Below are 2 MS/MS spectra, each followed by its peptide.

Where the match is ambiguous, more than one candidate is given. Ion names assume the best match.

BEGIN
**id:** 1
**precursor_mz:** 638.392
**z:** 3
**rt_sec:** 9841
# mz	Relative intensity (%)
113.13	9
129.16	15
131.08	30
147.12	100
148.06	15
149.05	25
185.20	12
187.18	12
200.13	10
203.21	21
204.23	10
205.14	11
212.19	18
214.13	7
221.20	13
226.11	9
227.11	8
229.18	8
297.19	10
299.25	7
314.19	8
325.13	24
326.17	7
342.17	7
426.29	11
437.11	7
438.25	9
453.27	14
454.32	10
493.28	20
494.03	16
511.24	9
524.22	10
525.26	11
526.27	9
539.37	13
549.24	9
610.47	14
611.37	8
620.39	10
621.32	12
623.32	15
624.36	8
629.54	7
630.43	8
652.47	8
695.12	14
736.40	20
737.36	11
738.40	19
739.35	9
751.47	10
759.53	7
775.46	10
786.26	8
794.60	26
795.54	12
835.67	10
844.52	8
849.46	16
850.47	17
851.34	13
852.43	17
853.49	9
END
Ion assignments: 129.16 y1-H2O, 147.12 y1, 187.18 a2 or y2-NH3, 325.13 b3-H2O, 539.37 b5 or y10++, 620.39 b6-H2O, 629.54 y12-H2O++, 786.26 y15++, 794.60 y7, 795.54 y7 13C
Candidate: ITQPVVVVAIVGLYRTGK (90%)
Modifications: none; Bonds covered: 3 of 17; Precursor neutral mass: 1912.154 Da

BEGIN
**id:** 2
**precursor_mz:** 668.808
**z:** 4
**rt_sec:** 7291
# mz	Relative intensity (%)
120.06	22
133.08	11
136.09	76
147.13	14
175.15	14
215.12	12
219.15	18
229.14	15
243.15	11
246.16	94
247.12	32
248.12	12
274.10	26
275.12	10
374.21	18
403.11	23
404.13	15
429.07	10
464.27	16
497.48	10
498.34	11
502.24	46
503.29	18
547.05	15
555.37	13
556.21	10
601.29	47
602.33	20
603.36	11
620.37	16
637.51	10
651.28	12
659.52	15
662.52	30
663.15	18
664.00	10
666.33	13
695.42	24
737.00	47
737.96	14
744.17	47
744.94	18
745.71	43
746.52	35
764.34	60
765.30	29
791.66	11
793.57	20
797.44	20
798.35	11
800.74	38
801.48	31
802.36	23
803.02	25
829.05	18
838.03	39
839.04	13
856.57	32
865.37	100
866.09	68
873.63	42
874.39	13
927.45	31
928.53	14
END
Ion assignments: 136.09 imm(Y), 175.15 y1, 229.14 y2-NH3, 246.16 y2, 374.21 y3, 464.27 y7++ or b11+++, 502.24 y4, 503.29 y4 13C, 601.29 y5, 602.33 y5 13C, 695.42 b11++, 745.71 b12++, 764.34 y6, 765.30 y6 13C, 838.03 b14++, 873.63 b15++, 927.45 y7, 928.53 y7 13C
Candidate: DHEKDQM[+15.9949]TC[+57.0215]LDTLAAYYVQQAR (99%)
Modifications: oxidation on M7 and carbamidomethylation on C9; Bonds covered: 10 of 21; Protein's organism: Mus musculus; Precursor neutral mass: 2671.203 Da

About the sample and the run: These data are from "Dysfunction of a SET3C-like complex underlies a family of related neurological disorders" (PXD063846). Source organism: Mus musculus. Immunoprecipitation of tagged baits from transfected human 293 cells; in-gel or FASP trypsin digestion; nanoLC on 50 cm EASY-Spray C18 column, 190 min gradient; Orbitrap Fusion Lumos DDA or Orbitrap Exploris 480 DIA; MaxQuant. Digestion protease: trypsin. Fragmentation was carried out by HCD. The fragment scans are low resolution (about ±0.5 m/z).